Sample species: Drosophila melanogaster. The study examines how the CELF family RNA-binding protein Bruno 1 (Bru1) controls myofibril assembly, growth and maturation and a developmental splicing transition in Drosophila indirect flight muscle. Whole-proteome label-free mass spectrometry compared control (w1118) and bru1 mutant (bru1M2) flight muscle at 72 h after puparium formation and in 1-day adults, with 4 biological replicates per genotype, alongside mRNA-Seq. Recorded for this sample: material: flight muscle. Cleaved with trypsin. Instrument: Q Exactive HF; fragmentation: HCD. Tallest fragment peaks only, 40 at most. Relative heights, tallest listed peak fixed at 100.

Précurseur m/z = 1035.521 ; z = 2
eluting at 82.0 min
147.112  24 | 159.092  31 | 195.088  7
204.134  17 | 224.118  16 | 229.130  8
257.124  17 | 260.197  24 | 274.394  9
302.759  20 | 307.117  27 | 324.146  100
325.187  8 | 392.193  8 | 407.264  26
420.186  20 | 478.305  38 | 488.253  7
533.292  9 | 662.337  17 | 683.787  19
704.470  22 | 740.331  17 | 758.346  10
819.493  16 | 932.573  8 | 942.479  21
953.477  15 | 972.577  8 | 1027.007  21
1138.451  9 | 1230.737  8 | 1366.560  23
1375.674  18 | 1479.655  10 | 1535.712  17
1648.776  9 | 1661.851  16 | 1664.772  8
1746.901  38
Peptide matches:
1) WHGNDDDGQLLDLIAFLK 0.99
Mods: none | Calculated mass: 2069.0218 Da | Explained intensity: 64% | Cleavages seen: 11 of 17 | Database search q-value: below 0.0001 | Source protein: Mitochondrial import inner membrane translocase subunit TIM50-C (ttm50, Q9W4V8) | Protein positions: 348-365 | Species: Drosophila melanogaster | Measured neutral mass: 2069.027 Da | Order not fixed by the main ion series: G3-D7, G8-L10
Ion assignments:
ion	m/z
y1	147.112
y2	260.197
y3	407.264
y4	478.305
y6	704.470
y7	819.493
y8	932.573
y11	1230.737
y16	1746.901
y17²⁺	942.479
b2	324.146
b10	1138.451
b12	1366.560
b12²⁺	683.787
b13	1479.655
b13²⁺	740.331
b17-H2O²⁺	953.477
prec-NH3²⁺	1027.007
int(HG)	195.088
immonium W	159.092